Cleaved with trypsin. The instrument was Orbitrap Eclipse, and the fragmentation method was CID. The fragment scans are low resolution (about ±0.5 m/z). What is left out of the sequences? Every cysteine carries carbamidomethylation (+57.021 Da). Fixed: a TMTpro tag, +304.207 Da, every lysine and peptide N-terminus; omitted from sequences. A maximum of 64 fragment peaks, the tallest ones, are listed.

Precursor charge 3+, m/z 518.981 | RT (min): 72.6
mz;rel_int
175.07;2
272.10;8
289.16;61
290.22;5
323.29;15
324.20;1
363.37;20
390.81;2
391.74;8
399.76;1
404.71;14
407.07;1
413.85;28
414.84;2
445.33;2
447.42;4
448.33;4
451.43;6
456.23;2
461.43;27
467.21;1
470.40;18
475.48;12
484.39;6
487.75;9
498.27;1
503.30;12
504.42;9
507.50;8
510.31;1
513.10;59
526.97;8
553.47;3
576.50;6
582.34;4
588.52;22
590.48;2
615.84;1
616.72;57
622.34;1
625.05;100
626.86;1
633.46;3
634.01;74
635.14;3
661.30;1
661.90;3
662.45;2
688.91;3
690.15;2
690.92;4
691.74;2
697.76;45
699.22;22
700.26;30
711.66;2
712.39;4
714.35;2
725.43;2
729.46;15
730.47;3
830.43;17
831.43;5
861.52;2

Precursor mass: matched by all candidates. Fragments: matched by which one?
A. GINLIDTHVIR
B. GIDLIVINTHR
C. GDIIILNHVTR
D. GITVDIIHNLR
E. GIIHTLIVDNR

(E)
Matching the b and y ions to the spectrum gives 5 for A, 5 for B, 3 for C, 5 for D and 17 for E.

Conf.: high
Explained peaks: [(289.16, "y2+"), (323.29, "y8+++"), (363.37, "b4++"), (404.71, "b5-H2O++"), (413.85, "b5++"), (447.42, "a2+"), (461.43, "b6-H2O++"), (470.40, "b6++"), (475.48, "b2+ or y8-H2O++"), (484.39, "y8++"), (503.30, "y4+"), (513.10, "parent-H2O+++"), (526.97, "b7++"), (576.50, "b8++"), (588.52, "b3+"), (625.05, "b9-H2O++"), (634.01, "b9++"), (690.92, "b10++"), (725.43, "b4+"), (729.46, "y6+"), (730.47, "y6+ 13C"), (830.43, "y7+"), (831.43, "y7+ 13C")]